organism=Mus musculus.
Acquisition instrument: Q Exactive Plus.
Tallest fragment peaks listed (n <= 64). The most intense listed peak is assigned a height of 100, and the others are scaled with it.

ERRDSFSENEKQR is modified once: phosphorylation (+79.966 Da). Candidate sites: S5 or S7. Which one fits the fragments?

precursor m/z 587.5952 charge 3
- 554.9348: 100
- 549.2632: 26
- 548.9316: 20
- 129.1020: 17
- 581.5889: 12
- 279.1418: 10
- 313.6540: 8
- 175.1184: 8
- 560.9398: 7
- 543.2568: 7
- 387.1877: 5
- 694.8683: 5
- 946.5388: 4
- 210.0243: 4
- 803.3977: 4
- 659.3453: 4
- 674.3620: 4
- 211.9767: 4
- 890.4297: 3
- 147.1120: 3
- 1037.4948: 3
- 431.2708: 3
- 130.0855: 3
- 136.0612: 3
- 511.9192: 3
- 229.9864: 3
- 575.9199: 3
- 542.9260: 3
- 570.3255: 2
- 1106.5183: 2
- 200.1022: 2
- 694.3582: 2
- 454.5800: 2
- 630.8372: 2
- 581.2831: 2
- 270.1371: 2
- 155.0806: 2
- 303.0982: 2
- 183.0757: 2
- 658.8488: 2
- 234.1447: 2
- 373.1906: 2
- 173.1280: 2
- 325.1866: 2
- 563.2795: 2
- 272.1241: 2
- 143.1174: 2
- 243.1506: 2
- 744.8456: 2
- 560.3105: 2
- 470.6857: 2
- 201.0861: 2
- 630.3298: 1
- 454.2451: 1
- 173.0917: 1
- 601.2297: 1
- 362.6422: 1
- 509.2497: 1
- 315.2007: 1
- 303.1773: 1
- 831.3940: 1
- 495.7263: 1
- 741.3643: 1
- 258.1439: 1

Result: site S5, ERRDS[+79.9663]FSENEKQR. The evidence from b5²⁺ at 362.6422, y7 at 890.4297 and y8 at 1037.4948 fits S5 and not S7.

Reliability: firm
Marked peaks: 175.1184: y1, 258.1439: int EK, 270.1371: b4-H2O²⁺, 279.1418: b4²⁺, 303.1773: y2, 313.6540: b5-H3PO4²⁺, 362.6422: b5²⁺, 387.1877: b6-H3PO4²⁺, 431.2708: y3, 470.6857: b7-H2O²⁺, 554.9348: prec-H3PO4³⁺, 560.3105: y4, 581.5889: prec-H2O³⁺, 601.2297: b9²⁺, 674.3620: y5, 744.8456: b12-H3PO4²⁺, 803.3977: y6, 890.4297: y7, 1037.4948: y8, 1106.5183: y9-H3PO4